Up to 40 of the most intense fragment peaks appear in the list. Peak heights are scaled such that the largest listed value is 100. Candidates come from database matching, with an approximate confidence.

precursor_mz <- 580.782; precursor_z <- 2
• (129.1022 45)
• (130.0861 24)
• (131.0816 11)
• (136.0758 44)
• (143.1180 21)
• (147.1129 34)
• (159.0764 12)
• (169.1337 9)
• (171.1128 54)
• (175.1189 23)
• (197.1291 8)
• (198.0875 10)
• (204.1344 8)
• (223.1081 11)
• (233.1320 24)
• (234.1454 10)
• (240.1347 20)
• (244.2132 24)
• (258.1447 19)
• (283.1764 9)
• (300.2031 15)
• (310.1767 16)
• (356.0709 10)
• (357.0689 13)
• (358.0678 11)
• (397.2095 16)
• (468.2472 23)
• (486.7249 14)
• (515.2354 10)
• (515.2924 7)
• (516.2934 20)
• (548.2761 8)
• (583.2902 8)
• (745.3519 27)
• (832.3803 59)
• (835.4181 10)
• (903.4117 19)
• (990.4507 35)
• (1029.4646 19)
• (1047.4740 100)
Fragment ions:
129.1022  y1-H2O
130.0861  y1-NH3
131.0816  int SA-CO
136.0758  immonium Y
143.1180  a2
147.1129  y1
159.0764  int SA
171.1128  b2
240.1347  b3-H2O
258.1447  b3
310.1767  y2
397.2095  y3
468.2472  y4
486.7249  y9-H2O^2+
515.2354  y10-H2O^2+
745.3519  y6
832.3803  y7
903.4117  y8
990.4507  y9
1029.4646  y10-H2O
1047.4740  y10
Peptide: IGSASYNASYK
Confidence in the match: 0.99
Mods: none
Backbone bonds with an ion: 9 of 10
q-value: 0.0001
Taxon: Entamoeba histolytica
Measured neutral mass: 1159.549 Da
Order taken from the database: Y6-N7

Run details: The analysed material came from Entamoeba histolytica HM-1:IMSS. The digestion used trypsin. Instrument: Orbitrap Fusion Lumos.